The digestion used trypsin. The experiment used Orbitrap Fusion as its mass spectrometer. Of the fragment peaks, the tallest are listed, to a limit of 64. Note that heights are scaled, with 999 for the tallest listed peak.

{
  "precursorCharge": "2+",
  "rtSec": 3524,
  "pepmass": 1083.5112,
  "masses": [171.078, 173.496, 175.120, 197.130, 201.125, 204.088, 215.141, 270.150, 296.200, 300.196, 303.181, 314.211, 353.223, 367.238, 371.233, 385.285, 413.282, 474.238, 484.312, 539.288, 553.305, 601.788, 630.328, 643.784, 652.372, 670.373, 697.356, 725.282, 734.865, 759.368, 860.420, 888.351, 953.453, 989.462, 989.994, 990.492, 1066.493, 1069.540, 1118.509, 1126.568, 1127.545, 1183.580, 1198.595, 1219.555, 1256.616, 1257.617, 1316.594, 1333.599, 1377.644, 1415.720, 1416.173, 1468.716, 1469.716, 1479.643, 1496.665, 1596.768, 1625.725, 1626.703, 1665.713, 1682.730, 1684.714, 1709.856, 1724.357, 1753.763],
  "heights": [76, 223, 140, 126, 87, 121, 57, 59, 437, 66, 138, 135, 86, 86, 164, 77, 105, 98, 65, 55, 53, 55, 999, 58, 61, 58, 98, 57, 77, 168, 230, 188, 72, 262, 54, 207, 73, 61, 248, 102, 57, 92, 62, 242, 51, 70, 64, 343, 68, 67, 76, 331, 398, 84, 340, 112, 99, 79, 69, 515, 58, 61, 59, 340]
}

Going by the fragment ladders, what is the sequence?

The neutral mass is 2165.008 Da for the 2+ precursor at m/z 1083.5112.

y series from the C-terminal end, starting value H2O + H+ (19.018):
y1 175.120: +156.102 = R
y2 303.181: +128.061 = Q
y ion 630.328: +327.147 = a gap (residues unknown)
y ion 759.368: +129.040 = E
y ion 860.420: +101.052 = T
y ion 989.462: +129.042 = E
y ion 1118.509: +129.047 = E
y ion 1219.555: +101.046 = T
y ion 1333.599: +114.044 = N
y ion 1496.665: +163.066 = Y
y ion 1625.725: +129.060 = E
y ion 1682.730: +57.005 = G
y ion 1753.763: +71.033 = A
Mass difference, last y ion to MH+: 412.25 = a gap (residues unknown)

b ladder from the N-terminus, baseline proton = 1.007:
b2 215.141: +214.134 = tentatively L/I + T, order unknown
b3 314.211: +99.070 = V
b4 413.282: +99.071 = V
b5 484.312: +71.030 = A

What the steps support is [214.134 Da]VVAGEYNTEETE[327.147 Da]QR; they leave the rest open.

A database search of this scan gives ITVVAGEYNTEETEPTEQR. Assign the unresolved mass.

IT weighs 214.132, for the gap of 214.134.
PTE weighs 327.143, for the gap of 327.147.
The peptide's calculated mass is 2165.012 Da.

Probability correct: 99%
Peak labels: 175.120 = y1 | 303.181 = y2 | 630.328 = y5 | 759.368 = y6 | 860.420 = y7 | 989.462 = y8 | 1118.509 = y9 | 1219.555 = y10 | 1333.599 = y11 | 1496.665 = y12 | 1625.725 = y13 | 1682.730 = y14 | 1753.763 = y15 | 215.141 = b2 | 314.211 = b3 | 413.282 = b4 | 484.312 = b5 | 1479.643 = y12-NH3 | 1665.713 = y14-NH3 | 197.130 = b2-H2O | 296.200 = b3-H2O | 652.372 = b7-H2O | 385.285 = a4 | 201.125 = int(TV) | 300.196 = int(TVV) | 371.233 = int(TVVA)